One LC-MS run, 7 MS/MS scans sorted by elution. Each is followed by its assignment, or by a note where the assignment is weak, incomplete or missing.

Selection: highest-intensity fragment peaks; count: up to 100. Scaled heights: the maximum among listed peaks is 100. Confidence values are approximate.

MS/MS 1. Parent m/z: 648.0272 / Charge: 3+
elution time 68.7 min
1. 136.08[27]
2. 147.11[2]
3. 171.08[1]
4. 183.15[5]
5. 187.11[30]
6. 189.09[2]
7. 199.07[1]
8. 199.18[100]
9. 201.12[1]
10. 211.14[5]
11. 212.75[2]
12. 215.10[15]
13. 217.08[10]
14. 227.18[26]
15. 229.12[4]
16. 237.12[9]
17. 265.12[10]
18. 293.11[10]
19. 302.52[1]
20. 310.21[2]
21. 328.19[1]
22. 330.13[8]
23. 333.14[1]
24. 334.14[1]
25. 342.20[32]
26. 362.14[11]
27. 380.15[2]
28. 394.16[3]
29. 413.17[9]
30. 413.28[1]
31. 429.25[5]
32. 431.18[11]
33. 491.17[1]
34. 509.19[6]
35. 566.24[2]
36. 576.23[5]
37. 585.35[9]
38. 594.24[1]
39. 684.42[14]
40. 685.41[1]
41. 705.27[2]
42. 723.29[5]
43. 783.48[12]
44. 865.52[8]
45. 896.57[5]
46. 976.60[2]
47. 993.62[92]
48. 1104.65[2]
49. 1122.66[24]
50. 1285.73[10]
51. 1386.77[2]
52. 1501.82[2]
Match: LIDVDTYEPLVVRPNAK
Match probability: 99%
Could also be: none close
PTMs: none
Chemical formula: C88H144N22O27
Calculated mass: 1941.0571 Da
Error: +1.4 ppm
Intensity explained: 92%
Backbone bonds with an ion: 12 of 16
Order not shown by the fragments: V4-D5, P14-A16
Peak identities: 199.18 is a2+; 993.62 is y9+; 342.20 is b3+; 187.11 is int. DV-CO; 136.08 is imm Y; 227.18 is b2+; 1122.66 is y10+; 215.10 is int. DV; 684.42 is y6+; 783.48 is y7+; 431.18 is int. DVDT; 362.14 is int. DTY-H2O; 1285.73 is y11+; 293.11 is int. YE; 265.12 is int. TY; 217.08 is int. DT; 237.12 is int. TY-CO; 585.35 is y5+; 330.13 is int. DVD; 509.19 is int. DTYE; 183.15 is int. PL-CO; 896.57 is y8+; 211.14 is int. PL; 429.25 is y4+; 229.12 is int. ID; 394.16 is int. TYE; 976.60 is y9-NH3+; 1386.77 is y12+; 189.09 is int. DT-CO; 380.15 is int. DTY; 147.11 is y1+; 310.21 is int. PLV; 1104.65 is y10-H2O+; 199.07 is int. DT-H2O; 201.12 is y2-NH3+; 328.19 is int. IDV

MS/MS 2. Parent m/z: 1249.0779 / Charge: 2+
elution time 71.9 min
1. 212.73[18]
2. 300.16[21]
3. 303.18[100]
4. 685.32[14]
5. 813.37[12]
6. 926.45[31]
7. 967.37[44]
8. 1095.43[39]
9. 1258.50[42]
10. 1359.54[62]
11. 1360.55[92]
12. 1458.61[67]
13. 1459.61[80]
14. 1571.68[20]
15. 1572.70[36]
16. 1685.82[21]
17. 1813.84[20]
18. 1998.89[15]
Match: IADAEGQQLIVTYQGMC[+57.0215]SGGDQR
Match probability: 90%
Could also be: none close
PTMs: carbamidomethylation on C17
Chemical formula: C102H165N31O38S2
Calculated mass: 2496.1373 Da
Error: +1.6 ppm
Intensity explained: 90%
Backbone bonds with an ion: 10 of 22
Order not shown by the fragments: I1-D3, A4-Q7, G15-D21, Q22-R23
Peak identities: 303.18 is y2+; 1360.55 is y12+ 13C; 1459.61 is y13+ 13C; 1458.61 is y13+; 1359.54 is y12+; 967.37 is y9+; 1258.50 is y11+; 1095.43 is y10+; 1572.70 is y14+ 13C; 926.45 is b9+; 300.16 is b3+; 1571.68 is y14+; 685.32 is b7+; 813.37 is b8+

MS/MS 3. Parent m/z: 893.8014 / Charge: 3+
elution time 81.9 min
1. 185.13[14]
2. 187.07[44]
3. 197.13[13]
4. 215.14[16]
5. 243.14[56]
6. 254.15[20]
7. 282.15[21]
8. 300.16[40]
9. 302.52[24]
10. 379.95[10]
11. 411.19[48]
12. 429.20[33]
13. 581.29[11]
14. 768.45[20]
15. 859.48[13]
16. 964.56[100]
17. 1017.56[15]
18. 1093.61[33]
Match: EGLEVAELM[+15.9949]REQGKEPVFYLIGR
Match probability: 90%
Could also be: none close
PTMs: oxidation on M9
Chemical formula: C119H191N31O37S
Calculated mass: 2678.3738 Da
Error: +3.2 ppm
Intensity explained: 82%
Backbone bonds with an ion: 6 of 22
Order not shown by the fragments: E1-G2, V5-K14, P16-V17, F18-R23
Peak identities: 964.56 is y8+; 243.14 is int. LE; 411.19 is b4-H2O+; 187.07 is b2+; 300.16 is b3+; 429.20 is b4+; 1093.61 is y9+; 282.15 is b3-H2O+; 768.45 is y6+; 215.14 is int. LE-CO; 197.13 is int. PV; 581.29 is b6-H2O+

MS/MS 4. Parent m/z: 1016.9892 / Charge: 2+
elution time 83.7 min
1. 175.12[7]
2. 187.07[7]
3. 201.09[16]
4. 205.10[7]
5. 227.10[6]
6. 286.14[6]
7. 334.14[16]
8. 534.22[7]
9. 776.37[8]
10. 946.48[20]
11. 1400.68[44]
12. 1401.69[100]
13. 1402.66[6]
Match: AEFGEVPEIDGISAGGMPTR
Match probability: 90%
Could also be: none close
PTMs: none
Chemical formula: C87H137N23O31S
Calculated mass: 2031.9572 Da
Error: +3.3 ppm
Intensity explained: 58%
Backbone bonds with an ion: 6 of 19
Order not shown by the fragments: A1-E2, F3-E5, P7-D10, G11-I12, S13-T19
Peak identities: 1400.68 is y14+; 946.48 is y10+; 201.09 is b2+; 334.14 is int. EFG; 776.37 is y8+; 534.22 is b5+; 175.12 is y1+; 205.10 is int. FG; 187.07 is int. GE; 227.10 is int. PE; 286.14 is int. GEV

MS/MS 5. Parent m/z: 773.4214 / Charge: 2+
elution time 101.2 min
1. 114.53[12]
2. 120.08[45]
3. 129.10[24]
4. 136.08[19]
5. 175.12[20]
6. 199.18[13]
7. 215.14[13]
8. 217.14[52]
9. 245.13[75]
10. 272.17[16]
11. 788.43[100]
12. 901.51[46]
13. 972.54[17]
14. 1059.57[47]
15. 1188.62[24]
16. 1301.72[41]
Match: MLLESAIGLVESGAR
Match probability: 99%
Could also be: none close
PTMs: none
Chemical formula: C66H116N18O22S
Calculated mass: 1544.8232 Da
Error: +3.2 ppm
Intensity explained: 75%
Backbone bonds with an ion: 7 of 14
Order not shown by the fragments: M1-L2, G8-A14
Peak identities: 788.43 is y8+; 245.13 is b2+; 217.14 is a2+; 1059.57 is y11+; 901.51 is y9+; 1301.72 is y13+; 1188.62 is y12+; 175.12 is y1+; 972.54 is y10+

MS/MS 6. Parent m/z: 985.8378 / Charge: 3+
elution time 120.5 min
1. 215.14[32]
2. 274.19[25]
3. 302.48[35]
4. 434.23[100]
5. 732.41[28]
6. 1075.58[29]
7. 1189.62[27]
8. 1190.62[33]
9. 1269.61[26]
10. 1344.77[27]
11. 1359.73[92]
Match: TLAGTM[+15.9949]TDAATYGAALAGIDTQIQAVSTAR
Match probability: 60%
Could also be: none close
Peak identities: 434.23 is y4+; 1359.73 is y13+; 1190.62 is y11+ 13C; 215.14 is b2+; 732.41 is y7+; 1189.62 is y11+

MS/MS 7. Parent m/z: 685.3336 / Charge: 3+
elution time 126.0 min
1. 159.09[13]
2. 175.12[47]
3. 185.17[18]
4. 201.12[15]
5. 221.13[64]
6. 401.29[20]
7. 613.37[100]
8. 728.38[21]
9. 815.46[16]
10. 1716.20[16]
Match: TFDLTDWGFSGVDPDLLR
Match probability: 60%
Could also be: none close
Peak identities: 613.37 is y5+; 221.13 is a2+; 175.12 is y1+; 728.38 is y6+; 401.29 is y3+; 159.09 is imm W

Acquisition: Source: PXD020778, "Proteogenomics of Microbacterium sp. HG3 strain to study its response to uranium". Taxon: Microbacterium sp. Conditions of this sample: strain: HG3. Protease for the digest: trypsin. Analysis was carried out on Q Exactive HF.